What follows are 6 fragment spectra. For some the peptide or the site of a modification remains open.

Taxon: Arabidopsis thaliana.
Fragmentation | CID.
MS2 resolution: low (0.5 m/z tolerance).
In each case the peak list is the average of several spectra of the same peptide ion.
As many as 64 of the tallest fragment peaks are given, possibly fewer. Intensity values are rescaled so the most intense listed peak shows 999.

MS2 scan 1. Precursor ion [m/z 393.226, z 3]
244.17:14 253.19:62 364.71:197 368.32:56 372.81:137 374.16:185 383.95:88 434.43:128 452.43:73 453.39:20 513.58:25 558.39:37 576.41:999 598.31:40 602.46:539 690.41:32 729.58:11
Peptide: [+304.2054]-EAAWGLAR
Assignment confidence: probable
Bonds covered: 2 of 7
Peak identities: {"576.41": "b3", "602.46": "y5", "372.81": "y7++ or b4-H2O++", "434.43": "b1", "558.39": "b3-H2O"}

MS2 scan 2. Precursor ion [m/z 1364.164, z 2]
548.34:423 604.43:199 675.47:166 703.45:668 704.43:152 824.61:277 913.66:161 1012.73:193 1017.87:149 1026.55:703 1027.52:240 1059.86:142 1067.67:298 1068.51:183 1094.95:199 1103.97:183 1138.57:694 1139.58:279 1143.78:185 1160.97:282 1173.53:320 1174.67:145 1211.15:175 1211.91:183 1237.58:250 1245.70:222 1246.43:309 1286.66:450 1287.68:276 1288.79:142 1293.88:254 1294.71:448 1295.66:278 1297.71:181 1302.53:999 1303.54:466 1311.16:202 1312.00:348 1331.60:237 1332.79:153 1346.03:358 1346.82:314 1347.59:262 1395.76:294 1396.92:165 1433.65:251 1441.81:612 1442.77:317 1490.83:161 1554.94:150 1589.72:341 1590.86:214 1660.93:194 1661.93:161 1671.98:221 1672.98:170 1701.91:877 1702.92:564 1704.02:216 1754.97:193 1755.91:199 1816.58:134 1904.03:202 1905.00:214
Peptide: [+304.2054]-QDFESDFIFGVASSAYQIEGGR
Assignment confidence: probable
Bonds covered: 9 of 21 | Protein match: Myrosinase 2 (TGG2, Q9C5C2) | Organism: Arabidopsis thaliana
Peak identities: {"1701.91": "y16", "1026.55": "b6", "1138.57": "y11", "1441.81": "y14", "1702.92": "y16 iso1", "1286.66": "b8", "1294.71": "y13", "548.34": "b2", "1589.72": "b11", "1173.53": "b7", "1442.77": "y14 iso1", "1067.67": "y10", "1139.58": "y11 iso1", "1295.66": "y13 iso1", "824.61": "b4", "1287.68": "b8 iso1", "1433.65": "b9", "1237.58": "y12", "1027.52": "b6 iso1", "1905.00": "y18 iso1", "1590.86": "b11 iso1", "1904.03": "y18", "1660.93": "b12", "1068.51": "y10 iso1", "1661.93": "b12 iso1", "1490.83": "b10", "1554.94": "y15", "1174.67": "b7 iso1"}

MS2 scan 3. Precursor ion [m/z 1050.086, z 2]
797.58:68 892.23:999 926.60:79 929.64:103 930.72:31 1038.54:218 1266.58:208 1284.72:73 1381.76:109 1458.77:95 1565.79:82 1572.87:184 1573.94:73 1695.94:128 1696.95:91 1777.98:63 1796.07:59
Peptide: [+304.2054]-VLAIDIDEERNPILAN
Assignment confidence: probable
Bonds covered: 7 of 15 | Protein match: D-glycerate 3-kinase, chloroplastic (GLYK, Q944I4) | Organism: Arabidopsis thaliana
Peak identities: {"892.23": "b13++", "1038.54": "y9-NH3", "1266.58": "y11-NH3", "1572.87": "b11", "1695.94": "y15", "1381.76": "y12-NH3", "929.64": "b6", "1458.77": "b10", "1696.95": "y15 iso1", "1565.79": "y14-NH3", "926.60": "y8", "1284.72": "b9-H2O", "1573.94": "b11 iso1", "797.58": "y7", "930.72": "b6 iso1"}

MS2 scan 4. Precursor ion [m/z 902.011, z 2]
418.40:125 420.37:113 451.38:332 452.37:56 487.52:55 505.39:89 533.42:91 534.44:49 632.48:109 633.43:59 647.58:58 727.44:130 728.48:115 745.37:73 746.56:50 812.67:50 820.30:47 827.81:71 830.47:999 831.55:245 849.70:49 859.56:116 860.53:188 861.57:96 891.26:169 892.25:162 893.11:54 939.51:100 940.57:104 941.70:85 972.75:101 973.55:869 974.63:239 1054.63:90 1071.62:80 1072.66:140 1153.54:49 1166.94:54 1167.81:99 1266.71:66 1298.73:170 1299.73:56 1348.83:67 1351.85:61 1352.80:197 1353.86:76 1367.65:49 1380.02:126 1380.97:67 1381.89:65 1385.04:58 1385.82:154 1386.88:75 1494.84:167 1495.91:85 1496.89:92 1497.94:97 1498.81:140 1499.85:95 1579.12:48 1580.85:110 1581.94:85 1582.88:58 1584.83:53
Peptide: [+304.2054]-LSPIDPYFDK[+304.2054]
Assignment confidence: probable
Bonds covered: 4 of 9 | Protein match: UDP-arabinopyranose mutase 1 (RGP1, Q9SRT9) | Organism: Arabidopsis thaliana
Peak identities: {"830.47": "b5", "973.55": "y5", "451.38": "y1", "831.55": "b5 iso1", "974.63": "y5 iso1", "1352.80": "b9", "1298.73": "y8", "1385.82": "y9", "1072.66": "b7-H2O", "418.40": "b1", "859.56": "y4-NH3", "505.39": "b2", "1071.62": "y6-NH3", "1353.86": "b9 iso1", "1386.88": "y9 iso1", "1299.73": "y8 iso1", "452.37": "y1 iso1", "812.67": "b5-H2O"}

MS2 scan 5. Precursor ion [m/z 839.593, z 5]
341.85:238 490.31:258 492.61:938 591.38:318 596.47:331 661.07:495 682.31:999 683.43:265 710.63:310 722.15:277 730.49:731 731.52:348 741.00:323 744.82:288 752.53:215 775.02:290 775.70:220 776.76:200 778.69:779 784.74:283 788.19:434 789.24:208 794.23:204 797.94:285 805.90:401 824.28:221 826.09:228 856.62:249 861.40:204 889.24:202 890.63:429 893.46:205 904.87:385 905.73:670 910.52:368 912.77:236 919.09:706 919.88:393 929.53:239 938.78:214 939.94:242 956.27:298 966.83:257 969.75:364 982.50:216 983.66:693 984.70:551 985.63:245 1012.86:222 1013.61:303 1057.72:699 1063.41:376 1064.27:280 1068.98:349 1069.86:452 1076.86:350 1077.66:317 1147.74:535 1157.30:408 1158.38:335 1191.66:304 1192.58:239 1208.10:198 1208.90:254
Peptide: [+304.2054]-FITPEGELEVEC[+57.0215]DDDVYVLDAAEEAGIDLPYSC[+57.0215]R
Assignment confidence: possible
Peak identities: {"682.31": "y5", "890.63": "y16++", "910.52": "y7", "741.00": "y13++", "1191.66": "b8", "683.43": "y5 iso1", "939.94": "y17++", "1192.58": "b8 iso1", "341.85": "y5++", "893.46": "y7-NH3", "1208.10": "b18++"}

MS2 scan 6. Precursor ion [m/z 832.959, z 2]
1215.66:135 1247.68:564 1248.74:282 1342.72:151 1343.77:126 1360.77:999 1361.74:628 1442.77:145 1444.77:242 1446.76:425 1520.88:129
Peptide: [+304.2054]-LFN[+0.9840]SGNFEK[+304.2054]
Assignment confidence: possible
Other possibilities: [+304.2054]-LFNSGN[+0.9840]FEK[+304.2054] (unlikely)
Peak identities, taking the likeliest candidate: {"1247.68": "y8", "1248.74": "y8 iso1"}